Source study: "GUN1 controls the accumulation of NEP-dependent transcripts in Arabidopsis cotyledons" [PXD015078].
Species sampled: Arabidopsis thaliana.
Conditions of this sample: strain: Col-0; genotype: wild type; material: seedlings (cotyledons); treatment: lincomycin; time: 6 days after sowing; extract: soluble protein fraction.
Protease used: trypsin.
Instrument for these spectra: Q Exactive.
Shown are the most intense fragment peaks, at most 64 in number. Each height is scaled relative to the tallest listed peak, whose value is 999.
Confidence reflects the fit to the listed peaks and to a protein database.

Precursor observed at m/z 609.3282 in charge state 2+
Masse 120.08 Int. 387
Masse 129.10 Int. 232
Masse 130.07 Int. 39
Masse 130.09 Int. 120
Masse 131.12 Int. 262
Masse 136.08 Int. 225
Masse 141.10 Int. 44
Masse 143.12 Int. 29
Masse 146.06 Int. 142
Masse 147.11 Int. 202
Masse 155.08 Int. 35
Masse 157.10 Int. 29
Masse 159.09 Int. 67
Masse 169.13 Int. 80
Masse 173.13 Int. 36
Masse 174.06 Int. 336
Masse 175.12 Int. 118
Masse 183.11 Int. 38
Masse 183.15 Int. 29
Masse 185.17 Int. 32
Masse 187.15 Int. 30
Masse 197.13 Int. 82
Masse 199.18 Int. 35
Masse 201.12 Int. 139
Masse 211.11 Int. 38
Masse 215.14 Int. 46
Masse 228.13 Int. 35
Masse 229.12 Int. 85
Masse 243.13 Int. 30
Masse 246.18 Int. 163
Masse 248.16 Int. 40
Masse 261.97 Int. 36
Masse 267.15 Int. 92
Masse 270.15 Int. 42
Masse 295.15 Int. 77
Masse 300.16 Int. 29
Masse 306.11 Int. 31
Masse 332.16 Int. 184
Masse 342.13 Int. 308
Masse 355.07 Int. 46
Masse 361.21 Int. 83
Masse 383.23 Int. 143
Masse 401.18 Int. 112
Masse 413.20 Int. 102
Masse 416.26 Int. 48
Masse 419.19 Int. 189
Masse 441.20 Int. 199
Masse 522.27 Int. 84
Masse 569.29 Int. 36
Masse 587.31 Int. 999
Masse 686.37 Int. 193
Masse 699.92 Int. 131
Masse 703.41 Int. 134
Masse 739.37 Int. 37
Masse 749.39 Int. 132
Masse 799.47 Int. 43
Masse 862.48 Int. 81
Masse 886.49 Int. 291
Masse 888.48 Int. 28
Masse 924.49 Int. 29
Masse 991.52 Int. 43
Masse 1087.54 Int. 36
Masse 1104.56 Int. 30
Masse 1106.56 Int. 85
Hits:
  LW[Dioxidation]SLVPEDVK (prob. 90%)
Elemental formula: C56H88N12O18; Matched intensity: 45%; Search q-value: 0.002
Fragment ions: 147.11 is y1; 246.18 is y2; 361.21 is y3; 587.31 is y5; 686.37 is y6; 799.47 is y7; 886.49 is y8; 1104.56 is y9; 332.16 is b2; 419.19 is b3; 129.10 is y1-H2O; 130.09 is y1-NH3; 569.29 is y5-H2O; 1087.54 is y9-NH3; 401.18 is b3-H2O; 342.13 is internal-PED; 159.09 is immonium W